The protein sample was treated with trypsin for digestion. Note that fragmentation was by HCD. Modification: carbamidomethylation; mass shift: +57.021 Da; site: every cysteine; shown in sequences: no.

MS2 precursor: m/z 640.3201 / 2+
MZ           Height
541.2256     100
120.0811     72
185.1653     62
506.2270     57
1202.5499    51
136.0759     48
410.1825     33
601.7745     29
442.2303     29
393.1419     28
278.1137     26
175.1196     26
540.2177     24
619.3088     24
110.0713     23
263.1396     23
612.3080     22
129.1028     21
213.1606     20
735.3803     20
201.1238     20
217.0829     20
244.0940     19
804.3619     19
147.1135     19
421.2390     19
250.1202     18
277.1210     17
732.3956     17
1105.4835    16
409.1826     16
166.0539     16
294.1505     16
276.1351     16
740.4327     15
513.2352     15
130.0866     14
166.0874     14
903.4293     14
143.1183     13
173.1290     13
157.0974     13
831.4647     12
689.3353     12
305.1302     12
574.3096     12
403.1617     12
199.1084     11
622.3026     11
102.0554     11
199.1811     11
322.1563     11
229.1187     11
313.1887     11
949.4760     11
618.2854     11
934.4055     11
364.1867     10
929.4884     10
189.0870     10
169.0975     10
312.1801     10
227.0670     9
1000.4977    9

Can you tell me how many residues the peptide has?
11 residues.

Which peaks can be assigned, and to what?
147.1135 (y(1) +K) | 294.1505 (y(2) +M[+15.9949]) | 409.1826 (y(3) +D) | 506.2270 (y(4) +P) | 619.3088 (y(5) +L) | 732.3956 (y(6) +I) | 831.4647 (y(7) +V) | 129.1028 (y(1)-H2O) | 130.0866 (y(1)-NH3) | 276.1351 (y(2)-H2O) | 277.1210 (y(2)-NH3) | 442.2303 (y(4)-CH4SO) | 227.0670 (b(2)-H2O) | 102.0554 (a(1)) | 217.0829 (a(2)) | 120.0811 (imm(F))

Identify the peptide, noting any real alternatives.
EDGFVILPDM[+15.9949]K (confidence 99%)

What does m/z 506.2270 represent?
m/z 506.2270 is y(4): the last 4 residues (PDMK), charge 1+.

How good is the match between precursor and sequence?
theoretical_mz=640.3156; error=+7.1 ppm.

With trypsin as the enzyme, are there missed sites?
None present.